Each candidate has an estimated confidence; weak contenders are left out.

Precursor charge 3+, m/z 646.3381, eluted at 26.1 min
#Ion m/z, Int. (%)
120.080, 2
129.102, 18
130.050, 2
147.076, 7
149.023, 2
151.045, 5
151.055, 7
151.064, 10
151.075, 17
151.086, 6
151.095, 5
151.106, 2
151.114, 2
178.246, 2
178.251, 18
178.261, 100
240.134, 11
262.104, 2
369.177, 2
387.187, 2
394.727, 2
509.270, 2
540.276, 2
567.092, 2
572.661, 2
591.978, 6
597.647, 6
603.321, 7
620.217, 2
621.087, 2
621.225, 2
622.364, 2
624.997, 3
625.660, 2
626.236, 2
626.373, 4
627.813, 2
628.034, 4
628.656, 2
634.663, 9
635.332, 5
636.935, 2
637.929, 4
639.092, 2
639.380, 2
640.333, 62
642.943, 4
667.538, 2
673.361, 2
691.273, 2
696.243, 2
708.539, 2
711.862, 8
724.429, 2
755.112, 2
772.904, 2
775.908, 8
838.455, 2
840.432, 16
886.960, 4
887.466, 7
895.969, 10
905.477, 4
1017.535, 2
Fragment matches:
130.050: y1-NH3
147.076: y1
240.134: b2-H2O
262.104: y2
369.177: b3-H2O
387.187: b3
509.270: y8(2+)
603.321: y14(3+)
640.333: parent-H2O(3+)
711.862: y11(2+)
772.904: b12-H2O(2+)
775.908: y12(2+)
838.455: b13(2+)
840.432: y13(2+)
886.960: b14-H2O(2+)
887.466: b14-H2O(2+)+i
895.969: b14(2+)
1017.535: y8
Call: EKEKYEITEQRKIDQ
Confidence: highly likely, 90%
Alternative assignments: -
Mods: none; Elemental formula: C83H137N23O30; Calculated monoisotopic mass: 1935.9902 Da; Precursor mass error: +1.2 ppm; Cleavages seen: 7 of 14; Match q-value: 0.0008

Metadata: Material from Homo sapiens was analysed. Recorded for this sample: material: brain tumor tissue; clinical group: medulloblastoma; extract: HLA class II immunoprecipitation (Tü39 and L243). The samples were not digested with a protease. The measurements used Orbitrap Fusion Lumos as the mass spectrometer and HCD for fragmentation.